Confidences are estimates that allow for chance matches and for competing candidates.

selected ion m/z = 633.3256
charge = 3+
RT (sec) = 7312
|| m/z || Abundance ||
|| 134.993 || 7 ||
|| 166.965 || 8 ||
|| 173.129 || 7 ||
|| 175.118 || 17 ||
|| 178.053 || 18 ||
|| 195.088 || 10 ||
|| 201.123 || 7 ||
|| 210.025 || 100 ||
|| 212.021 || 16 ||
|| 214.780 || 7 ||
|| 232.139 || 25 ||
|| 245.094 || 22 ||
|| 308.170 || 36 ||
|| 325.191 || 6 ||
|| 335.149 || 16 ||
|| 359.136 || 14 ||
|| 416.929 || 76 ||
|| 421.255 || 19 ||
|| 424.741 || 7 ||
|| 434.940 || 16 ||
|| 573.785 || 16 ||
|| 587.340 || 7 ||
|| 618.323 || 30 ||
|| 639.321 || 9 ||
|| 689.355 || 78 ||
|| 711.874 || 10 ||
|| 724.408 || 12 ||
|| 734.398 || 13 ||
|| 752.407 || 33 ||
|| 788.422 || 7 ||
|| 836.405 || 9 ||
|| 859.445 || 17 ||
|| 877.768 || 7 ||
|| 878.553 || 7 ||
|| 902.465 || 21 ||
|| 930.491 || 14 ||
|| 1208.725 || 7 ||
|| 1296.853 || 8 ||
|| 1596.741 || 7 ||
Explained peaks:
m/z 175.118: y1
m/z 232.139: y2
m/z 618.323: y6
m/z 689.355: y7
m/z 788.422: y8
m/z 902.465: y9
m/z 573.785: y11²⁺
m/z 195.088: b2
m/z 308.170: b3
m/z 421.255: b4
m/z 752.407: b7
m/z 734.398: b7-H2O
m/z 724.408: a7
m/z 245.094: internal PM(+15.99)
m/z 359.136: internal PM(+15.99)N
Proposed sequence: GHLLPSFPM(+15.99)NVASAIDGR
Posterior probability: 99%
Other candidates: none in contention
Formula: C83H132N24O25S
Mass error: +1.8 ppm
Explained intensity: 47%
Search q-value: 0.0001
Stretches of unproven order: G1-H2, P5-F7, P8-M9, S13-D16

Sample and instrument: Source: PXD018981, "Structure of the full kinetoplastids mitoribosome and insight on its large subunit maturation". Species listed for the study: Leishmania tarentolae and Trypanosoma cruzi cruzi. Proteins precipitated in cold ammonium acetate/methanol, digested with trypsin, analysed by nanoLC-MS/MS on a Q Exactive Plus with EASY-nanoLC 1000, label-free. Protease for the digest: trypsin.